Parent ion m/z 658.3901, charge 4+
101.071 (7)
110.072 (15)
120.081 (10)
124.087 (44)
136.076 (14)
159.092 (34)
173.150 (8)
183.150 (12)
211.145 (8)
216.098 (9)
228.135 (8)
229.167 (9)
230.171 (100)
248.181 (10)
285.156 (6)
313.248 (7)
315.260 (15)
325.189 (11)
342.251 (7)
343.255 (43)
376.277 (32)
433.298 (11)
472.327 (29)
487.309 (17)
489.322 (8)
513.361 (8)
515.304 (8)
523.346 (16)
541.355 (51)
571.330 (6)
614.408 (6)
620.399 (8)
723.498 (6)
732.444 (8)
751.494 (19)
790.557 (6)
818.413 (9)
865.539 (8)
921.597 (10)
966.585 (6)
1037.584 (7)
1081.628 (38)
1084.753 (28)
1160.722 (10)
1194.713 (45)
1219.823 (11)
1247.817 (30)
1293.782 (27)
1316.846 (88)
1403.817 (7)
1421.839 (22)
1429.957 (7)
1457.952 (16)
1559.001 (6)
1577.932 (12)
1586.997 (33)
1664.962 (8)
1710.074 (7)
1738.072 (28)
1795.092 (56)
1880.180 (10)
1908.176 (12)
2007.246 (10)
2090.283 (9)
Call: (tmt)-IPTPLNTSGVQVIC(cam)MK(tmt)GK(tmt) (0.99)
Monoisotopic mass: 2629.5268 Da
Precursor mass error: +1.7 ppm
Share of listed intensity explained: 44%
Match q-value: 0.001
From protein: AP-2 complex subunit mu (AP2M1, Q96CW1)
Protein positions: 324-341
Taxon: Homo sapiens
Neutral mass: 2629.531 Da
Explained peaks: imm. Q (101.071), intact tag (230.171), internal-GVQ (285.156), a(1) (315.260), internal-PLN (325.189), b(1) (343.255), y(1) (376.277), y(2) (433.298), a(3) (513.361), b(3)-18 (523.346), b(3) (541.355), b(4)-18 (620.399), a(5) (723.498), b(5) (751.494), y(3) (790.557), b(6) (865.539), y(4) (921.597), b(7) (966.585), y(5) (1081.628), y(6) (1194.713), y(7) (1293.782), y(8) (1421.839), y(10) (1577.932), y(11) (1664.962)

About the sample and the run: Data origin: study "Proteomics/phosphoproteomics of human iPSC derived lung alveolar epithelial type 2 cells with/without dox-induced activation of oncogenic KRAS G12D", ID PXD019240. The biological source of the sample is Homo sapiens. Sample details: strain: iPSC line with NKX2-1 GFP and SFTPC tdTomato reporters; material: iPSC-derived alveolar epithelial type 2 cells; genotype: doxycycline-inducible KRAS G12D in AAVS1; extract: whole proteome; tmt mix: doxycycline vs vehicle. The enzyme used for digestion was trypsin. What were the spectra measured on? Q Exactive HF-X. Note that fragments of known charge are reported as if singly charged.